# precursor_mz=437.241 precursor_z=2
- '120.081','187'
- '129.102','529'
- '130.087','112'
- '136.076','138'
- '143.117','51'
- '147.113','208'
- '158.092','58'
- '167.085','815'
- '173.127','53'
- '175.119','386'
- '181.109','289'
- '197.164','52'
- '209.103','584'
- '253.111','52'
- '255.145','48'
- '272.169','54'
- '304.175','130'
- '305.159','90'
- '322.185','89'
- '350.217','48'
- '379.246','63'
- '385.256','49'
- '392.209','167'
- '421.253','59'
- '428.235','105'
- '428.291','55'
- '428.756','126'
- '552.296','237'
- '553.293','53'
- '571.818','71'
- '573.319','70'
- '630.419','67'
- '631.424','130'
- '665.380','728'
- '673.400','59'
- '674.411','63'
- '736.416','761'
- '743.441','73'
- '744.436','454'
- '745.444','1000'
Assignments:
- 175.119: y1
- 421.253: y3
- 665.380: y5
- 736.416: y6
- 209.103: b2
- 322.185: b3
- 552.296: b5
- 158.092: y1-NH3
- 305.159: y2-NH3
- 304.175: b3-H2O
- 181.109: a2
- 428.235: p-H2O^2
- 120.081: imm F
ID: HALMVFR
Est. probability: 99%
Molecular formula: C40H64N12O8S | Theoretical neutral mass: 872.4691 Da | Cleavages seen: 6 of 6 | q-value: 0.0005 | Taxon: Homo sapiens | Observed mass: 872.467 Da | Residues the ladder does not order: none

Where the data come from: Organism(s): Homo sapiens. Cleavage enzyme: trypsin. The mass spectrometer used was Orbitrap Fusion Lumos, with HCD as the fragmentation method.